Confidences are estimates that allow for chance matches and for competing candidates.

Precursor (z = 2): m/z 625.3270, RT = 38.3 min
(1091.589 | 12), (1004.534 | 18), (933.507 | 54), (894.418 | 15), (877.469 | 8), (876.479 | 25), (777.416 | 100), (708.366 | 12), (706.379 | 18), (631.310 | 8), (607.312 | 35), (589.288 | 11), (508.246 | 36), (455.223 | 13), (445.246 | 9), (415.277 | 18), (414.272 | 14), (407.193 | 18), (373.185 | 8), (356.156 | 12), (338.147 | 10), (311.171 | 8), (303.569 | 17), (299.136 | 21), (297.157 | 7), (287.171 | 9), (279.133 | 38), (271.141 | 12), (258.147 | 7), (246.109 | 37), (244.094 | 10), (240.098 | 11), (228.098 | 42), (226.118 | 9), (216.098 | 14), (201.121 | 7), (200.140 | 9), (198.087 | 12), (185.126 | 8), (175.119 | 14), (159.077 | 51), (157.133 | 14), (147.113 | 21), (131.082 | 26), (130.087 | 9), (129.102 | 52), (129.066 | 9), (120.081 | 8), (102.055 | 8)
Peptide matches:
#1 TGSAGVAVVTMEK, 0.99
Mods: none; Elemental formula: C52H92N14O19S; Calculated monoisotopic mass: 1248.6384 Da; Precursor mass error: +0.8 ppm; Matched intensity: 70%; Protein: Xaa-Pro aminopeptidase 2 (XPNPEP2, E1B735); Residues: 95-107; Taxon: Bos taurus; Cleavage: one end was not made by the enzyme
Peak labels: 102.055: immonium E; 129.066: int(AG); 129.102: y1-H2O; 130.087: y1-NH3; 131.082: a2; 147.113: y1; 159.077: b2; 198.087: int(GSA-H2O); 201.121: int(VT); 216.098: int(GSA); 228.098: b3-H2O; 246.109: b3; 258.147: y2-H2O; 299.136: b4-H2O; 356.156: b5-H2O; 407.193: y3; 455.223: b6-H2O; 508.246: y4; 607.312: y5; 706.379: y6; 777.416: y7; 876.479: y8; 933.507: y9; 1004.534: y10; 1091.589: y11

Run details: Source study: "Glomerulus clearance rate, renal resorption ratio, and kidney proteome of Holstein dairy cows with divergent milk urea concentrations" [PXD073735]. Taxon: Bos taurus. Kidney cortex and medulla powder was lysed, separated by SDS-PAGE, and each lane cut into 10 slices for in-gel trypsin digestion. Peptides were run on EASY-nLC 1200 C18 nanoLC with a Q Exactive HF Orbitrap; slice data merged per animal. Sample details: strain: German Holstein; material: kidney cortex and medulla; medium: total mixed ration, 15% crude protein. Digestion was done with trypsin. Measured on Q Exactive HF.